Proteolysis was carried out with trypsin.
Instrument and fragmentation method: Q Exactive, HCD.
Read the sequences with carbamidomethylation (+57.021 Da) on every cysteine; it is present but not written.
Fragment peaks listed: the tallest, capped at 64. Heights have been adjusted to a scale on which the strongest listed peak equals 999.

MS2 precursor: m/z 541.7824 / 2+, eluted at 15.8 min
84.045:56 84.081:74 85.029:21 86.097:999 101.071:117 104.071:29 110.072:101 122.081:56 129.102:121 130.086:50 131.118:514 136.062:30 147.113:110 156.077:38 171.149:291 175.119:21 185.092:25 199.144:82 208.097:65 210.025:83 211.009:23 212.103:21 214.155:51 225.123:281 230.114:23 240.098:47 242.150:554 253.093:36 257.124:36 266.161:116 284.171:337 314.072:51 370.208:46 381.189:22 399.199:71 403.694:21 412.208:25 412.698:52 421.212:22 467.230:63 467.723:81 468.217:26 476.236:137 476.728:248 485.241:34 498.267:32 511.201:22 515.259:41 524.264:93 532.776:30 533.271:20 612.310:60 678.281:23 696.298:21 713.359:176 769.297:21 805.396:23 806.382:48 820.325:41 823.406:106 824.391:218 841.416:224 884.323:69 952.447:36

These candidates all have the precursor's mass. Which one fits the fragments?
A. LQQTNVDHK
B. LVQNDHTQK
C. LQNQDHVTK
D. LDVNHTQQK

A
Ion matches (b and y): 11 for A, 2 for B, 5 for C and 2 for D.

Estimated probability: 0.99
Peak assignments: y1 +K at 147.113, y2 +H at 284.171, y3 +D at 399.199, y4 +V at 498.267, y5 +N at 612.310, y6 +T at 713.359, y7 +Q at 841.416, y7^2+ at 421.212, y8^2+ +Q at 485.241, b2 +LQ at 242.150, b3 +Q at 370.208, y1-H2O at 129.102, y1-NH3 at 130.086, y2-H2O at 266.161, y3-H2O at 381.189, y7-H2O at 823.406, y7-NH3 at 824.391, y7-H2O^2+ at 412.208, y7-NH3^2+ at 412.698, y8-NH3 at 952.447, y8-H2O^2+ at 476.236, y8-NH3^2+ at 476.728, b2-NH3 at 225.123, a2 at 214.155, parent-H2O^2+ at 532.776, parent-NH3^2+ at 533.271, int(QT-H2O) at 212.103, int(QT) at 230.114, int(DH) at 253.093, int(QQ) at 257.124, Imm-Q-NH3 at 84.045, Imm-K-NH3 at 84.081, Imm-L/I at 86.097, Imm-Q at 101.071, Imm-H at 110.072